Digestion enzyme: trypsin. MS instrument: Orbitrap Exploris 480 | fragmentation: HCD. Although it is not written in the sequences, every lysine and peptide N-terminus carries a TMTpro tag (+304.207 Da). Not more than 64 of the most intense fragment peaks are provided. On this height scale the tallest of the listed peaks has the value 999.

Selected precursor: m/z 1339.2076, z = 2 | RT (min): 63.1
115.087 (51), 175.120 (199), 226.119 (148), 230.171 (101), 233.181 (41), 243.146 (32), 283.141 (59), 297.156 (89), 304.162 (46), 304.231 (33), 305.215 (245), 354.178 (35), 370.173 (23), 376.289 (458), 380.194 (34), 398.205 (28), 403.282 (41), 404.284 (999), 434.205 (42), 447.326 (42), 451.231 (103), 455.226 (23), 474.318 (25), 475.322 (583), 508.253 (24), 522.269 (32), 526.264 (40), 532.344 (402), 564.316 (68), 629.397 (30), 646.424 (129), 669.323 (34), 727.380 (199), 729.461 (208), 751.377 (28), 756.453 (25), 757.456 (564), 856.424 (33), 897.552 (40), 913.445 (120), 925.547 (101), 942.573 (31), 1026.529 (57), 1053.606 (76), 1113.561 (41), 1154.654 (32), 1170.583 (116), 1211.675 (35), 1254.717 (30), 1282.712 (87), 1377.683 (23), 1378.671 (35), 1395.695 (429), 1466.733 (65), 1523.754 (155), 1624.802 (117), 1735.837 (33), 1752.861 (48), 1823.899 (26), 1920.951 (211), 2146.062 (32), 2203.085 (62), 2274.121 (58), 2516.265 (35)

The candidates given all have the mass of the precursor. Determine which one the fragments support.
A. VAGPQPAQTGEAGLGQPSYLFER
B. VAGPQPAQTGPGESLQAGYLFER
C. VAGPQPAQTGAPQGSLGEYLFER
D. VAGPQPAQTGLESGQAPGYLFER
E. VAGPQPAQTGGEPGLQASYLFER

Answer: C
How many b and y ions match? 23 for A, 23 for B, 30 for C, 23 for D and 23 for E.

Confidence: 0.99
Peak labels: [(175.120, "y1"), (226.119, "int PQ"), (283.141, "int GPQ"), (297.156, "int QPA"), (304.162, "y2"), (305.215, "intact tag"), (354.178, "int AGPQ"), (370.173, "int PQGS"), (376.289, "a1"), (380.194, "int GPQP"), (398.205, "int PAQT"), (404.284, "b1"), (434.205, "y3-NH3"), (447.326, "a2"), (451.231, "y3"), (455.226, "int PAQTG"), (475.322, "b2"), (522.269, "int PQPAQ"), (526.264, "int PAQTGA"), (532.344, "b3"), (564.316, "y4"), (629.397, "b4"), (727.380, "y5"), (729.461, "a5"), (757.456, "b5"), (856.424, "y6"), (897.552, "a7"), (913.445, "y7"), (925.547, "b7"), (1026.529, "y8"), (1053.606, "b8"), (1113.561, "y9"), (1154.654, "b9"), (1170.583, "y10"), (1211.675, "b10"), (1254.717, "a11"), (1282.712, "b11"), (1377.683, "y12-H2O"), (1378.671, "y12-NH3"), (1395.695, "y12"), (1466.733, "y13"), (1523.754, "y14"), (1624.802, "y15"), (1735.837, "y16-NH3"), (1752.861, "y16"), (1823.899, "y17"), (1920.951, "y18"), (2146.062, "y20"), (2203.085, "y21"), (2274.121, "y22")]